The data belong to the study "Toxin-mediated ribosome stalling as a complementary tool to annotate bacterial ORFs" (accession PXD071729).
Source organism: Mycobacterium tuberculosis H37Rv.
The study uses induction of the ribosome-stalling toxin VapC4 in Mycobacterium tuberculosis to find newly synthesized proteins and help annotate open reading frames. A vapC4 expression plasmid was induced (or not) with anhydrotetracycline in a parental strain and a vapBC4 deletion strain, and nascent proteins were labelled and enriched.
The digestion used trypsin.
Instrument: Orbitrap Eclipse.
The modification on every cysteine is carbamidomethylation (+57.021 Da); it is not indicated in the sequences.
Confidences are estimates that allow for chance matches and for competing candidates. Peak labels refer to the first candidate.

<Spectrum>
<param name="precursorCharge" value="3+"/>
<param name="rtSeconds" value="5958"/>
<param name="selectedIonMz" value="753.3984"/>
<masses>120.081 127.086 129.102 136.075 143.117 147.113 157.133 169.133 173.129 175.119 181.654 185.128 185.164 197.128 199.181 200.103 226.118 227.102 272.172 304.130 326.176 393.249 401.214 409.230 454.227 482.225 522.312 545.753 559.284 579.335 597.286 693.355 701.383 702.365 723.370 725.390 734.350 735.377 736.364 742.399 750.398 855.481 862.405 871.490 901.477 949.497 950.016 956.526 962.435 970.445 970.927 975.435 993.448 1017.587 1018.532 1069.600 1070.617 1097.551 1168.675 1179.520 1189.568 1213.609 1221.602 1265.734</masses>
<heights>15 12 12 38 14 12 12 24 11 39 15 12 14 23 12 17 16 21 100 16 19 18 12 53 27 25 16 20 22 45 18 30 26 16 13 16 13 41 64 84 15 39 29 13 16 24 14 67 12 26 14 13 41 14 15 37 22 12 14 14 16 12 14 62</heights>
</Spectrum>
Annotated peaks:
136.075 → imm. Y
175.119 → y1
200.103 → GAA internal
304.130 → b3-H2O
409.230 → y3
522.312 → y4
579.335 → y5
734.350 → b8
742.399 → y6
855.481 → y7
862.405 → b10
956.526 → y8
975.435 → b11-H2O
993.448 → b11
1069.600 → y9
1168.675 → y10
1189.568 → b13
1265.734 → y11
Assignment: YTGAAQAAGAMPVLTLYGIPHR (confident, 99%)
Modified residues: none | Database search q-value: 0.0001 | Protein match: Glucanase (celA1, Q79G13) | Location: 146-167 | Species: Mycobacterium tuberculosis | Order taken from the database: Y1-A8, G9-A10, P20-H21